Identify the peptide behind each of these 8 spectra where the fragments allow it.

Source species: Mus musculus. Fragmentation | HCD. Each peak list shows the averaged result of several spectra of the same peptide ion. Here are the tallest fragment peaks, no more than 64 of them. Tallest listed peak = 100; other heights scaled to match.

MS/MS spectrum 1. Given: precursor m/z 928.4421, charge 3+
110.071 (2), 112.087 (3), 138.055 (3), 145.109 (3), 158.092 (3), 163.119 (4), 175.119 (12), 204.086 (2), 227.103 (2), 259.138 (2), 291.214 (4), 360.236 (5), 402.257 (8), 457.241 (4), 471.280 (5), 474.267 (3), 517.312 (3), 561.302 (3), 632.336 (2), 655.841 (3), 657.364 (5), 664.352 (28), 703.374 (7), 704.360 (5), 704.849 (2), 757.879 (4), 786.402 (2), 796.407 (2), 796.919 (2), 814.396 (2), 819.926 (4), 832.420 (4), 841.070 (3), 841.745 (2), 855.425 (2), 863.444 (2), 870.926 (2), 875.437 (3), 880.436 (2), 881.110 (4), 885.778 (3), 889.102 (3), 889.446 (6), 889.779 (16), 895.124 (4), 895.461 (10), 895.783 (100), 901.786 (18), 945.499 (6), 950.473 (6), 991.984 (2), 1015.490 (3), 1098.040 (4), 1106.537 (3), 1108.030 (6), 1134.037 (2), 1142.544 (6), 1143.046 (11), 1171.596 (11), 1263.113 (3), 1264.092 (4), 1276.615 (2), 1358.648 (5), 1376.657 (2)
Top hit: (+144.10)-TRS(+79.97)WESSSPVDRPELEAASPTTR, 0.95
Matched intensity: 67%
Species: Mus musculus
Fragment annotation:
175.12 → y1
474.27 → y4
561.30 → y5
632.34 → y6
703.37 → y7
832.42 → y8
945.50 → y9
1171.60 → y11
664.35 → y12^2
819.93 → y15^2
863.44 → y16^2
950.47 → y18^2
1108.03 → y20^2
402.26 → b2
158.09 → y1-NH3
259.14 → y2-NH3
457.24 → y4-NH3
655.84 → y12-NH3^2
1142.54 → y21-H3PO4^2
471.28 → b3-H3PO4
657.36 → b4-H3PO4
786.40 → b5-H3PO4
1358.65 → b11-H3PO4
757.88 → b12-H3PO4^2
870.93 → b14-H3PO4^2
991.98 → b16-H3PO4^2
1106.54 → b19-H3PO4^2
895.78 → precursor-H3PO4^3
227.10 → int. PE
112.09 → imm R-NH3
145.11 → whole tag
1143.05 → y21-H3PO4^2+i

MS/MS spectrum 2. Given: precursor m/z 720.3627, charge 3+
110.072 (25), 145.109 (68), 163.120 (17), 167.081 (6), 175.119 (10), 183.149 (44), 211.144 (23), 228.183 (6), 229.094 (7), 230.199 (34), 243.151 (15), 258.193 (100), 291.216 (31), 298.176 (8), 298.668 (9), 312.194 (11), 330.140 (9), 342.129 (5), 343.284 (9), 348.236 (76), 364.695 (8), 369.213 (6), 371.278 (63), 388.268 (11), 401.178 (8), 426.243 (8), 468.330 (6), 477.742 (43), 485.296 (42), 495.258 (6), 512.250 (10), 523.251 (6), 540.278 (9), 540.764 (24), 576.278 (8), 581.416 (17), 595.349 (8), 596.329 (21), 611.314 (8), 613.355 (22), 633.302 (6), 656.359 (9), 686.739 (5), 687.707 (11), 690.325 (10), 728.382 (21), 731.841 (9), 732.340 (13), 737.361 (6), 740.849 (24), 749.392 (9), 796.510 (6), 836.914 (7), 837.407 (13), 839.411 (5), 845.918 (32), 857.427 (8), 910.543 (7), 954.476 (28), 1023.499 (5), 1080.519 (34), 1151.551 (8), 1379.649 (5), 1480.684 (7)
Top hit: (+144.10)-LIPITGGNAGS(+79.97)PEDQHGK(+144.10), 0.99
Matched intensity: 85%
Species: Mus musculus
Fragment annotation:
291.22 → y1
348.24 → y2
485.30 → y3
243.15 → y3^2
613.36 → y4
728.38 → y5
364.70 → y5^2
857.43 → y6
954.48 → y7
477.74 → y7^2
258.19 → b1
371.28 → b2
468.33 → b3
581.42 → b4
796.51 → b7
910.54 → b8
595.35 → y4-H2O
596.33 → y4-NH3
298.67 → y4-NH3^2
839.41 → y6-H2O
1023.50 → y8-H3PO4
512.25 → y8-H3PO4^2
1080.52 → y9-H3PO4
540.76 → y9-H3PO4^2
1151.55 → y10-H3PO4
576.28 → y10-H3PO4^2
633.30 → y11-H3PO4^2
1379.65 → y13-H3PO4
690.33 → y13-H3PO4^2
1480.68 → y14-H3PO4
740.85 → y14-H3PO4^2
845.92 → y16-H3PO4^2
230.20 → a1
343.28 → a2
687.71 → precursor-H3PO4^3
183.15 → int. IP-CO
211.14 → int. IP
229.09 → int. GGN
312.19 → int. PIT
330.14 → int. TGGN
342.13 → int. PED
369.21 → int. PITG
540.28 → int. PITGGN
110.07 → imm H
145.11 → whole tag

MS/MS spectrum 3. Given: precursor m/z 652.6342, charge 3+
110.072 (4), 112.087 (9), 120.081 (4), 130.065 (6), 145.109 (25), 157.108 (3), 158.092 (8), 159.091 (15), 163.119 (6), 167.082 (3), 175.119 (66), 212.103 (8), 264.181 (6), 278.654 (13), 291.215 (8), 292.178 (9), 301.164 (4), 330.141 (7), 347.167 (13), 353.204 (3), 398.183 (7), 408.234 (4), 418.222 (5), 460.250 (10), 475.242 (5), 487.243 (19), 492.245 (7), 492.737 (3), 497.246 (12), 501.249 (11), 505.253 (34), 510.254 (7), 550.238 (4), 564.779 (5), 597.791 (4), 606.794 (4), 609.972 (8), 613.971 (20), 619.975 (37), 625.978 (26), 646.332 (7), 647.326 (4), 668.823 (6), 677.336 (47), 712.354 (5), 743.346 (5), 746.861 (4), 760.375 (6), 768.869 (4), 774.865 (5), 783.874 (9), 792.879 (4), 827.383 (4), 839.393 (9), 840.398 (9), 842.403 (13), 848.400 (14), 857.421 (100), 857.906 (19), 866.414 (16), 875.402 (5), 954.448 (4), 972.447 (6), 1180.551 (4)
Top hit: (+144.10)-FGSS(+79.97)PQRDPNWIGDR, 0.70; alternatively (+144.10)-FGS(+79.97)SPQRDPNWIGDR, 0.30
Species: Mus musculus
Fragment annotation for the first candidate:
175.12 → y1
347.17 → y3
460.25 → y4
646.33 → y5
760.38 → y6
857.42 → y7
972.45 → y8
564.78 → y9^2
677.34 → y11^2
292.18 → b1
550.24 → b8^2
157.11 → y1-H2O
158.09 → y1-NH3
330.14 → y3-NH3
743.35 → y6-NH3
840.40 → y7-NH3
954.45 → y8-H2O
668.82 → y11-NH3^2
783.87 → y14-H3PO4^2
418.22 → b3-H2O
505.25 → b4-H3PO4
501.25 → b8-H3PO4^2
606.79 → b10-H3PO4^2
842.40 → b14-H3PO4^2
264.18 → a1
408.23 → a3
619.98 → precursor-H3PO4^3
212.10 → int. PN
398.18 → int. PNW
497.25 → int. PQRD
112.09 → imm R-NH3
120.08 → imm F
159.09 → imm W
145.11 → whole tag
647.33 → y5+i

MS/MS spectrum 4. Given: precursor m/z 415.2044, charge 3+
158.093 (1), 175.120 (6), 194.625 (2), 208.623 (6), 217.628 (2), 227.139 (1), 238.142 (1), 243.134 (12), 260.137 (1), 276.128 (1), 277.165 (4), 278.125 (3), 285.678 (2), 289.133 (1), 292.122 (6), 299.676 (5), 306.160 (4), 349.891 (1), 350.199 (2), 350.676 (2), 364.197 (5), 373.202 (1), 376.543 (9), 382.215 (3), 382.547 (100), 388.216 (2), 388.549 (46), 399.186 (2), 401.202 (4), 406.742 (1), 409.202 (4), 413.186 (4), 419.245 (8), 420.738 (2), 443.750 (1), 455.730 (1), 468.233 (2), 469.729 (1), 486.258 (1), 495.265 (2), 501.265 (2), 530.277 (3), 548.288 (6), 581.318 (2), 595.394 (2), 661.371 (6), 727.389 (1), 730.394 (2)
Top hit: (+144.10)-DRS(+79.97)LEIMR, 0.99
Matched intensity: 65%
Species: Mus musculus
Fragment annotation:
175.12 → y1
306.16 → y2
419.25 → y3
548.29 → y4
661.37 → y5
260.14 → b1
208.62 → b2^2
292.12 → b3^2
413.19 → b5^2
469.73 → b6^2
158.09 → y1-NH3
289.13 → y2-NH3
530.28 → y4-H2O
730.39 → y6-H3PO4
443.75 → y7-H3PO4^2
243.13 → b3-H3PO4^2
299.68 → b4-H3PO4^2
727.39 → b5-H3PO4
364.20 → b5-H3PO4^2
420.74 → b6-H3PO4^2
486.26 → b7-H3PO4^2
382.55 → precursor-H3PO4^3
409.20 → precursor-H2O^3

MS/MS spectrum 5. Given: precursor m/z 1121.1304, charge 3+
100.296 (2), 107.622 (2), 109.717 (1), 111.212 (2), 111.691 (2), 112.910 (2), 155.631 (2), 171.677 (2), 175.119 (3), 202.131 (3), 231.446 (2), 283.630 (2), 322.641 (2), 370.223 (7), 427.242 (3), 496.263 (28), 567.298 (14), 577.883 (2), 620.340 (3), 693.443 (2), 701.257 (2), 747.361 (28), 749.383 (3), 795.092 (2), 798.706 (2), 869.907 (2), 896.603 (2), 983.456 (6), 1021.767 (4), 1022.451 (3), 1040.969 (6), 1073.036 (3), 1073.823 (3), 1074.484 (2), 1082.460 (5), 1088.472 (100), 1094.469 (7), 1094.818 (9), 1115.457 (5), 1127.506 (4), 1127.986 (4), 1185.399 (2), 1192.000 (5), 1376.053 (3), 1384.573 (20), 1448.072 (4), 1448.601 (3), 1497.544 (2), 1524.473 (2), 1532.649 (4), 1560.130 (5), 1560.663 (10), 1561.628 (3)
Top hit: (+144.10)-GPAGS(+79.97)PC(+57.02)EEGDDVEEDGTSDLRDEASSVTR, 0.90
Matched intensity: 67%
Species: Mus musculus
Fragment annotation:
175.12 → y1
620.34 → y6
749.38 → y7
567.30 → y10^2
747.36 → y14^2
983.46 → y18^2
1040.97 → y19^2
1384.57 → y25^2
202.13 → b1
370.22 → b3
427.24 → b4
1376.05 → y25-NH3^2
496.26 → b5-H3PO4
1088.47 → precursor-H3PO4^3
1115.46 → precursor-NH3^3

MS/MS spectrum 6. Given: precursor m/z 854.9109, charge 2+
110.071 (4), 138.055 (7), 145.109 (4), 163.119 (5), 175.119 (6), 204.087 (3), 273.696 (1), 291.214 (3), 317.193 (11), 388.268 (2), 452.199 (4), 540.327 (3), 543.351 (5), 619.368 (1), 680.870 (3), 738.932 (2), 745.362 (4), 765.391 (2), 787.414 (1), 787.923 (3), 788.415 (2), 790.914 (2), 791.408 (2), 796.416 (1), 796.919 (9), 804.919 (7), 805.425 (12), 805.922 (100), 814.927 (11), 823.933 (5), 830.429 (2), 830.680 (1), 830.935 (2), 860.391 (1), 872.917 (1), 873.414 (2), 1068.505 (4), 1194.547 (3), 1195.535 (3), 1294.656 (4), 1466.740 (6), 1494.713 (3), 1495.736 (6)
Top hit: (+144.10)-K(+144.10)GS(+79.97)SSEVFSDAAR, 0.85
Matched intensity: 54%
Species: Mus musculus
Fragment annotation:
175.12 → y1
317.19 → y3
765.39 → y7
1068.51 → y10
1194.55 → y12-H3PO4
543.35 → b3-H3PO4
1294.66 → b10-H3PO4
805.92 → precursor-H3PO4^2
145.11 → whole tag
1195.54 → y12-H3PO4+i

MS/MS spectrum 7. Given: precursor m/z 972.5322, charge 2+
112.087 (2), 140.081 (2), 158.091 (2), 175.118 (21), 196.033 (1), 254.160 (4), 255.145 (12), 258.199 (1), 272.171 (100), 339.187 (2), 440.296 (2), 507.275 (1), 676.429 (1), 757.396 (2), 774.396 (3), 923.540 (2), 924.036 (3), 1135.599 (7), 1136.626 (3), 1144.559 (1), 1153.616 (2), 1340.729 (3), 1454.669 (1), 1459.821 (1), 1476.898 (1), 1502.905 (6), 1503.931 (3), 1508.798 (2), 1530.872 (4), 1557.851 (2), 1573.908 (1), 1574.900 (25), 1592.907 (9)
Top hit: (+144.10)-QPK(+144.10)S(+79.97)RYFLRQPR, 0.85
Matched intensity: 76%
Species: Mus musculus
Fragment annotation:
175.12 → y1
272.17 → y2
1574.90 → y10
158.09 → y1-NH3
254.16 → y2-H2O
255.15 → y2-NH3
1476.90 → y10-H3PO4
1557.85 → y10-NH3
1573.91 → y11-H3PO4
923.54 → precursor-H3PO4^2
112.09 → imm R-NH3
924.04 → precursor-H3PO4^2+i

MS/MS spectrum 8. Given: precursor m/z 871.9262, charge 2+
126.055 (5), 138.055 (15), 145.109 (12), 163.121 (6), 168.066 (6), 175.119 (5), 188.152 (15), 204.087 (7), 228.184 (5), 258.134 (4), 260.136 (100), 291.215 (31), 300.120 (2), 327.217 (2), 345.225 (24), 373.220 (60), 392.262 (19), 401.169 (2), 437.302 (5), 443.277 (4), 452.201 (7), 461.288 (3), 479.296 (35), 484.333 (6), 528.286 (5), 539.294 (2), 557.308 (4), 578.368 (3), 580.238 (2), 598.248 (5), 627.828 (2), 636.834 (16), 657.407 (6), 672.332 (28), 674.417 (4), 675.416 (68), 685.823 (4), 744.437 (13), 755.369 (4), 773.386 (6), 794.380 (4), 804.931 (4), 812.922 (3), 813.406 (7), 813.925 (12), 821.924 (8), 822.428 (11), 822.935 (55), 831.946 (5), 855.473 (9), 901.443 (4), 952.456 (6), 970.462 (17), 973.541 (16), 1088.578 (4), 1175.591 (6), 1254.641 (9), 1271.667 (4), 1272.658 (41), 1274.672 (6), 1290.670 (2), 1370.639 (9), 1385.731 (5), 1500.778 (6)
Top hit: (+144.10)-DIPSDTQS(+79.97)PVSTK(+144.10), 0.99
Matched intensity: 75%
Species: Mus musculus
Fragment annotation:
291.22 → y1
392.26 → y2
479.30 → y3
578.37 → y4
675.42 → y5
970.46 → y7
1370.64 → y11
685.82 → y11^2
260.14 → b1
373.22 → b2
557.31 → b4
672.33 → b5
773.39 → b6
901.44 → b7
461.29 → y3-H2O
657.41 → y5-H2O
744.44 → y6-H3PO4
952.46 → y7-H2O
973.54 → y8-H3PO4
1088.58 → y9-H3PO4
1175.59 → y10-H3PO4
1272.66 → y11-H3PO4
636.83 → y11-H3PO4^2
1385.73 → y12-H3PO4
539.29 → b4-H2O
755.37 → b6-H2O
345.23 → a2
822.94 → precursor-H3PO4^2
300.12 → int. PSD
401.17 → int. PSDT
145.11 → whole tag